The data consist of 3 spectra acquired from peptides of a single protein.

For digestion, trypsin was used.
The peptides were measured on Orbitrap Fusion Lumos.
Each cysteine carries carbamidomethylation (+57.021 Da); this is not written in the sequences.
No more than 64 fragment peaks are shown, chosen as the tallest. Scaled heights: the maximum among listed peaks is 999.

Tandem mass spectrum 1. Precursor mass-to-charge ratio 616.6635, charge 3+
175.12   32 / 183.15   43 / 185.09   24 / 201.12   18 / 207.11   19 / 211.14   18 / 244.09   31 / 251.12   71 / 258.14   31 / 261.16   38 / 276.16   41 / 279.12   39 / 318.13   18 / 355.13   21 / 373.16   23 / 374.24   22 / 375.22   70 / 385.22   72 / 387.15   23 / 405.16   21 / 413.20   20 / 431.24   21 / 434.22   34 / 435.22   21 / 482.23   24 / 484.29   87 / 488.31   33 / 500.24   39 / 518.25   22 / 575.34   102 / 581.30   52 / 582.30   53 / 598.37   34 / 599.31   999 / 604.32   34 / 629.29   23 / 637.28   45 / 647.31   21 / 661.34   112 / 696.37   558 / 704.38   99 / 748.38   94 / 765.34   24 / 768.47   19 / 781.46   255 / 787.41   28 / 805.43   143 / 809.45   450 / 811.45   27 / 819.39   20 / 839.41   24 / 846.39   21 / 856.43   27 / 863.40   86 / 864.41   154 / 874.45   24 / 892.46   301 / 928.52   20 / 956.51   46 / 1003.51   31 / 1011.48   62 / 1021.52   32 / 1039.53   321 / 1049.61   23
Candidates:
1. RLDVDPIFSTESLVEK (prob. 99%)
Annotation:
276.16 → y2
375.22 → y3
488.31 → y4
575.34 → y5
704.38 → y6
805.43 → y7
892.46 → y8
1039.53 → y9
385.22 → b3
484.29 → b4
599.31 → b5
696.37 → b6
809.45 → b7
956.51 → b8
258.14 → y2-H2O
874.45 → y8-H2O
1021.52 → y9-H2O
581.30 → b5-H2O
781.46 → a7
928.52 → a8
183.15 → int PI-CO
201.12 → int SL
211.14 → int PI
405.16 → int STES

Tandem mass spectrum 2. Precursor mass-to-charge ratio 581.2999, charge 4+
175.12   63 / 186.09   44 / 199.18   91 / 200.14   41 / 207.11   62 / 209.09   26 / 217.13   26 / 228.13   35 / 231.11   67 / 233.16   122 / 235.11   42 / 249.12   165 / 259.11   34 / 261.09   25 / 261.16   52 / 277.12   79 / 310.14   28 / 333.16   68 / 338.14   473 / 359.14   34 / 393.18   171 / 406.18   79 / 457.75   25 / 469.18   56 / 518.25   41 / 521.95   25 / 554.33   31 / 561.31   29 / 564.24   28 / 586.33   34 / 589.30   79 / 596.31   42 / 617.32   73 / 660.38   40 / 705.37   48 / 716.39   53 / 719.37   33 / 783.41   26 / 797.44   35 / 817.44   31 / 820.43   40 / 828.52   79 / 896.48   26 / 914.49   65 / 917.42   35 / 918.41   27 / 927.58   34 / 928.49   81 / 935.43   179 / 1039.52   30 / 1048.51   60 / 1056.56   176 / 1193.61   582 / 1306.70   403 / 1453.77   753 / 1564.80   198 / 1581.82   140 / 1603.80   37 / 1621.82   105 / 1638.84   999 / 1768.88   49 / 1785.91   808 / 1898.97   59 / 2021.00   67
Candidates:
1. EFFLFGQFIHQGERPNTVR (prob. 99%)
Annotation:
175.12 → y1
586.33 → y5
928.49 → y8
1056.56 → y9
1193.61 → y10
1306.70 → y11
1453.77 → y12
1581.82 → y13
1638.84 → y14
1785.91 → y15
277.12 → b2
1039.52 → y9-NH3
1564.80 → y13-NH3
1621.82 → y14-NH3
1768.88 → y15-NH3
259.11 → b2-H2O
406.18 → b3-H2O
249.12 → a2
186.09 → int GQ
233.16 → int FL-CO
261.16 → int FL
333.16 → int FGQ

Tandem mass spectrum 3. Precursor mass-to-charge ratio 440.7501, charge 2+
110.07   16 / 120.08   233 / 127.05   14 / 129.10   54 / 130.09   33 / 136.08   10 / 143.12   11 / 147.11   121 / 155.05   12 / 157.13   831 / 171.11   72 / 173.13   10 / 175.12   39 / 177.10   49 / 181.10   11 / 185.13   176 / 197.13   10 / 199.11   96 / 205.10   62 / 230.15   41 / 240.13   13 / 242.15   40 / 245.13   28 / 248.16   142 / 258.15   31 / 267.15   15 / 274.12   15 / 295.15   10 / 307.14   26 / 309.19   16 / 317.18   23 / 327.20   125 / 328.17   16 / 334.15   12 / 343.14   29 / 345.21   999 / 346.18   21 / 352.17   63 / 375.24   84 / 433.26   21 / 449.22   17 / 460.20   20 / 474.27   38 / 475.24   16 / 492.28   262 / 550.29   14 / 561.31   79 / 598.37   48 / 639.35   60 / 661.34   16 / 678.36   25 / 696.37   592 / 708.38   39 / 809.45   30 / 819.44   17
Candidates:
1. ALGFFPTK (prob. 99%)
Annotation:
147.11 → y1
248.16 → y2
345.21 → y3
492.28 → y4
639.35 → y5
696.37 → y6
809.45 → y7
185.13 → b2
242.15 → b3
129.10 → y1-H2O
130.09 → y1-NH3
230.15 → y2-H2O
327.20 → y3-H2O
474.27 → y4-H2O
678.36 → y6-H2O
157.13 → a2
143.12 → int LG-CO
171.11 → int LG
177.10 → int GF-CO
181.10 → int PT-H2O
199.11 → int PT
205.10 → int GF
245.13 → int FP
267.15 → int FF-CO
295.15 → int FF
328.17 → int FPT-H2O
346.18 → int FPT
352.17 → int GFF
449.22 → int GFFP
120.08 → imm F

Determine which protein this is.
Cilia- and flagella-associated protein 251 (g.18327, A0A1B6FA10, Cuerna arida).

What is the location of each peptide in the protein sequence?
EFFLFGQFIHQGERPNTVR (600-618), ALGFFPTK (635-642), RLDVDPIFSTESLVEK (712-727).

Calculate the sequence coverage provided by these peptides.
43/786 residues (5%).